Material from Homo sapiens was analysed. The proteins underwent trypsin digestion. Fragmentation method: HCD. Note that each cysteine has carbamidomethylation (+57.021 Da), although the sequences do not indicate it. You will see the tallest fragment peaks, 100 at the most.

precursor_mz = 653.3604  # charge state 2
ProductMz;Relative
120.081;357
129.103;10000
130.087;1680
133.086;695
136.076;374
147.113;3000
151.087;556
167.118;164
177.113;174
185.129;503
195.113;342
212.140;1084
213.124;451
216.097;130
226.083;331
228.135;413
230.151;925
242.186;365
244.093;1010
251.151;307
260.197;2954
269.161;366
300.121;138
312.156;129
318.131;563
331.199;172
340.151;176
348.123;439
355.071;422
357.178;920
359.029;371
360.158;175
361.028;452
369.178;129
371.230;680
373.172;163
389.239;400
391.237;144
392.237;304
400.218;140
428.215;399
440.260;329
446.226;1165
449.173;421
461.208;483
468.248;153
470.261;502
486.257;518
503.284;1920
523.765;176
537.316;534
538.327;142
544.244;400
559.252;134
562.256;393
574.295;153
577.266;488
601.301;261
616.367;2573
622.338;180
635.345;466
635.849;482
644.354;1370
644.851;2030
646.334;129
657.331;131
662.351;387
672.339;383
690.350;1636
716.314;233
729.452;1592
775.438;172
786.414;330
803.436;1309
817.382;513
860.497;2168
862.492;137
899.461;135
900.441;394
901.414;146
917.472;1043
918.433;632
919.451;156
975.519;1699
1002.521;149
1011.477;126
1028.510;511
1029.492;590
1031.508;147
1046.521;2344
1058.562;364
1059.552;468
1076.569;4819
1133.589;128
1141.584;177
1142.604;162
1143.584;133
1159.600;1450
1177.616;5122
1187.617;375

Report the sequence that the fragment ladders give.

Precursor m/z 653.3604 at 2+ works out to 1304.706 Da neutral mass.

Stepping through the y ions from the C-terminus, beginning from water plus a proton (19.018):
y1 147.113: +128.095 = K
y2 260.197: +113.084 = L/I
y3 389.239: +129.042 = E
y4 503.284: +114.045 = N
y5 616.367: +113.083 = L/I
y6 729.452: +113.085 = L/I
y7 860.497: +131.045 = M
y8 975.519: +115.022 = D
y9 1076.569: +101.050 = T
y10 1177.616: +101.047 = T
How far from the last y ion to MH+? 128.10 = K

Start at 1.007 (a proton) and follow the b series from the N-terminus:
b2 230.151: +229.144 = possibly K + T (order not shown)
b3 331.199: +101.048 = T
b4 446.226: +115.027 = D
b5 577.266: +131.040 = M
b6 690.350: +113.084 = L/I
b7 803.436: +113.086 = L/I
b8 917.472: +114.036 = N
b9 1046.521: +129.049 = E
b10 1159.600: +113.079 = L/I
Subtract the last b ion from the whole peptide (MH+, less water): 128.10 = K

The peptide comes out as KTTDMILNEIK, calculated mass 1304.701 Da. Caveat: nothing in these steps tells L from I.

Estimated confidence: near certain
Fragment assignments: 129.10 is y1-H2O; 130.09 is y1-NH3; 147.11 is y1; 212.14 is b2-H2O; 213.12 is b2-NH3; 216.10 is internal NE-CO; 226.08 is internal NE-H2O; 228.14 is internal LN; 230.15 is b2; 242.19 is y2-H2O; 244.09 is internal NE; 260.20 is y2; 300.12 is internal TTD-H2O; 318.13 is internal TTD; 331.20 is b3; 348.12 is internal TDM; 357.18 is internal LNE; 360.16 is internal DMI; 371.23 is y3-H2O; 389.24 is y3; 428.22 is b4-H2O; 446.23 is b4; 449.17 is internal TTDM; 461.21 is internal TDMI; 470.26 is internal ILNE; 486.26 is y4-NH3; 503.28 is y4; 523.77 is b9++; 559.25 is b5-H2O; 577.27 is b5; 616.37 is y5; 644.35 is prec-H2O++; 644.85 is prec-NH3++; 662.35 is a6; 672.34 is b6-H2O; 690.35 is b6; 729.45 is y6; 775.44 is a7; 786.41 is b7-NH3; 803.44 is b7; 860.50 is y7; 899.46 is b8-H2O; 917.47 is b8; 975.52 is y8; 1028.51 is b9-H2O; 1029.49 is b9-NH3; 1046.52 is b9; 1058.56 is y9-H2O; 1076.57 is y9; 1141.58 is b10-H2O; 1159.60 is b10; 1177.62 is y10